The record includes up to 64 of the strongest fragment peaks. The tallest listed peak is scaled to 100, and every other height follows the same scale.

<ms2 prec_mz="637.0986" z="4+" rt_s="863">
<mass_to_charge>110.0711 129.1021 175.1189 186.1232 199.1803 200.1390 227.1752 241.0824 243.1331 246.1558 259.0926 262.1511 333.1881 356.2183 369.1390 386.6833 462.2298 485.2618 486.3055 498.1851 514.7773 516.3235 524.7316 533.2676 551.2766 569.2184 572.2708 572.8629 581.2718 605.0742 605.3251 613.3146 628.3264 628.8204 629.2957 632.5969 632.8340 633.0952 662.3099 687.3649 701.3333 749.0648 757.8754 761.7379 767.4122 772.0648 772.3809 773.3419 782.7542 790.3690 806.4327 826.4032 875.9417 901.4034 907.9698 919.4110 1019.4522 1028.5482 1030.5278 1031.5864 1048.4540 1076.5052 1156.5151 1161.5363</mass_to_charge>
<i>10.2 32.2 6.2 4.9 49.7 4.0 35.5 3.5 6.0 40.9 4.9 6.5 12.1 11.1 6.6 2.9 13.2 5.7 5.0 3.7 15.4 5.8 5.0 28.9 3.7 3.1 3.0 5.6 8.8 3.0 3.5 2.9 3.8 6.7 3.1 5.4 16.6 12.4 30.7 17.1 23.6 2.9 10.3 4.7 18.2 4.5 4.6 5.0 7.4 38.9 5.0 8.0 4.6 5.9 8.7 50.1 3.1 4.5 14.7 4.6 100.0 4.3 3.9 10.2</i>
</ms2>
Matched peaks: 110.0711 is H immonium, 175.1189 is y1, 200.1390 is b2, 246.1558 is y2, 486.3055 is b5, 516.3235 is b10(2+), 551.2766 is y15(3+), 572.8629 is b11(2+), 605.0742 is y23(4+), 605.3251 is y23(4+) isotope, 632.5969 is parent-H2O(4+), 632.8340 is parent-NH3(4+), 687.3649 is y19(3+), 701.3333 is y13(2+), 749.0648 is y21(3+), 757.8754 is y14(2+), 767.4122 is b22(3+), 782.7542 is y22(3+), 806.4327 is y23(3+), 826.4032 is y15(2+), 875.9417 is y16(2+), 1030.5278 is y19(2+)
Sequences that fit:
  KATGKPLVVHLHASQFDRAGADAR [highly likely]
Mods: none | Chemical formula: C111H181N37O32 | Calculated monoisotopic mass: 2544.3673 Da | Explained intensity: 28% | Bond coverage: 10 of 23 | Protein match: starch synthase (Amuc_1869, B2UN72) | Precursor neutral mass: 2544.365 Da | Residues whose order the peaks leave open: G4-K5, P6-V8, H12-D22
Another precursor seems to contribute: LLEEQEAEASR, charge 2, m/z 637.81; its peaks: 227.1752 is b2, 262.1511 is y2, 333.1881 is y3, 356.2183 is b3, 462.2298 is y4, 485.2618 is b4, 533.2676 is y5, 613.3146 is b5, 662.3099 is y6, 790.3690 is y7, 919.4110 is y8, 1048.4540 is y9, 1161.5363 is y10

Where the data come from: The sample was obtained from Akkermansia muciniphila ATCC BAA-835. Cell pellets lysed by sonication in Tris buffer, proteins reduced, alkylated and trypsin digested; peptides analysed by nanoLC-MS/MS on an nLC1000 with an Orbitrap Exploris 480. Sample details: strain: MucT (ATCC BAA-835); material: cells; medium: basal medium; treatment: vehicle control; time: 21 h. Protease used: trypsin. Instrument = Orbitrap Exploris 480; fragmentation = HCD.